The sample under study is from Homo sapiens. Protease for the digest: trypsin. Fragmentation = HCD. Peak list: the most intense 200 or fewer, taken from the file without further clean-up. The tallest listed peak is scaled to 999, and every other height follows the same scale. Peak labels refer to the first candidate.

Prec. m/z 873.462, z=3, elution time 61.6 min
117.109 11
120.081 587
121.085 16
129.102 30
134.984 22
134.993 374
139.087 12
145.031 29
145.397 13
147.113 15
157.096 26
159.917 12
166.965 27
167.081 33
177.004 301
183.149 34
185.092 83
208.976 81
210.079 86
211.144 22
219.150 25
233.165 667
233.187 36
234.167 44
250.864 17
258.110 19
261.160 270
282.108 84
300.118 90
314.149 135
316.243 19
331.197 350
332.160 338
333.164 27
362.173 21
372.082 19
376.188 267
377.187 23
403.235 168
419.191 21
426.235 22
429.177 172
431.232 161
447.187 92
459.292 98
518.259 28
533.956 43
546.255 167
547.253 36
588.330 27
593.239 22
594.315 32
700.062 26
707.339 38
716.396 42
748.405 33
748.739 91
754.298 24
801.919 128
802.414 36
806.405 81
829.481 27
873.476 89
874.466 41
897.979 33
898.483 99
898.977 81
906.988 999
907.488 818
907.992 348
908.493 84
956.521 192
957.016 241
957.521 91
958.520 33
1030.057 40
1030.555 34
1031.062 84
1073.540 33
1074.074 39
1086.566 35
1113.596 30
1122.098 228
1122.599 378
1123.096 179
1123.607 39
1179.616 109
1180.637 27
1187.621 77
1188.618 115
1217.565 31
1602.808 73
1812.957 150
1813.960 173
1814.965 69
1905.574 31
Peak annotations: 120.08 is immonium F | 121.09 is immonium F isotope | 129.10 is y1-H2O | 147.11 is y1 | 157.10 is y3-H2O++ | 167.08 is internal PS-H2O | 183.15 is internal PI-CO | 185.09 is internal PS | 211.14 is internal PI | 233.17 is a2 | 234.17 is a2 isotope | 258.11 is internal QE | 261.16 is b2 | 282.11 is internal DPS-H2O | 300.12 is internal DPS | 314.15 is internal PSF-H2O | 331.20 is y3 | 332.16 is internal PSF | 333.16 is internal PSF isotope | 376.19 is b3 | 377.19 is b3 isotope | 426.24 is internal PITN | 431.23 is internal PSFV | 447.19 is internal DPSF | 459.29 is y4 | 588.33 is y5 | 594.32 is y10++ | 707.34 is b6 | 716.40 is y6 | 748.41 is y20+++ | 801.92 is y14++ | 802.41 is y14++ isotope | 806.41 is b7 | 829.48 is y7 | 897.98 is y16-H2O++ | 898.48 is y16-NH3++ | 898.98 is y16-NH3++ isotope | 906.99 is y16++ | 907.49 is y16++ isotope | 907.99 is y16++ 2nd isotope | 908.49 is y16++ 3rd isotope | 956.52 is y17++ | 957.02 is y17++ isotope | 957.52 is y17++ 2nd isotope | 1030.06 is y18++ | 1030.56 is y18++ isotope | 1086.57 is y9 | 1113.60 is y20-NH3++ | 1122.10 is y20++ | 1122.60 is y20++ isotope | 1123.10 is y20++ 2nd isotope | 1123.61 is y20++ 3rd isotope | 1179.62 is y21++ | 1187.62 is y10 | 1602.81 is y14 | 1812.96 is y16 | 1813.96 is y16 isotope | 1814.97 is y16 2nd isotope
Likeliest peptide: FLDPSFVPITNSLTQELQEKPSK (99%)
Formula: C119H188N28O38
Measured neutral mass: 2617.364 Da
Order not fixed by the main ion series: F1-L2, P4-S5, P8-I9, T10-L13, Q15-E16, P21-S22